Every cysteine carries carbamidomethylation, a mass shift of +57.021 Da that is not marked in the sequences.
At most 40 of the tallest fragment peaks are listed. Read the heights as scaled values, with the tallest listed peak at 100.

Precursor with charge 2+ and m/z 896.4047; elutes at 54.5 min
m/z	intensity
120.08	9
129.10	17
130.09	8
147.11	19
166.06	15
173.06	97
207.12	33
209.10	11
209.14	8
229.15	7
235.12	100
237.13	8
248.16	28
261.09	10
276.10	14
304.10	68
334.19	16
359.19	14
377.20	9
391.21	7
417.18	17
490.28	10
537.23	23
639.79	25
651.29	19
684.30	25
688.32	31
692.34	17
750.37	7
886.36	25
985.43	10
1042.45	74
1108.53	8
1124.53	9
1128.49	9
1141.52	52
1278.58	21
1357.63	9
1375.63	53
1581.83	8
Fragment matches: {"120.08": "immonium F", "129.10": "y1-H2O", "130.09": "y1-NH3", "147.11": "y1", "173.06": "b1", "207.12": "int. PH-CO", "209.14": "int. HV-CO", "235.12": "int. PH", "237.13": "int. HV", "248.16": "y2", "276.10": "a2", "304.10": "b2", "334.19": "int. PHV", "359.19": "y3-H2O", "377.20": "y3", "391.21": "int. PHVG", "417.18": "b3", "490.28": "int. PHVGV", "537.23": "y4", "639.79": "y11^2", "651.29": "b5", "684.30": "y5", "688.32": "y12^2", "750.37": "b6", "886.36": "y7", "985.43": "y8", "1042.45": "y9", "1141.52": "y10", "1278.58": "y11", "1357.63": "y12-H2O", "1375.63": "y12"}
Plausible peptides:
- (carb)-EMLPHVGVSDFCETK - 99%
Modifications: carbamylation on the N-terminus
Monoisotopic mass: 1790.7968 Da
Intensity explained: 90%
Cleavages seen: 13 of 14
Source protein: DNA-directed RNA polymerase II subunit RPB2 (POLR2B, P30876)
Residues: 346-360
Species: Homo sapiens
Residues the ladder does not order: S9-D10

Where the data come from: In terms of species, the sample is from Homo sapiens. Conditions of this sample: clinical group: histologically normal; time: adult; material: monocytes; extract: basic reversed-phase peptide fractionation; method: basic reversed-phase fractionation, LTQ Orbitrap Elite; fraction: 07. Protease: trypsin. Fragmentation mode: HCD.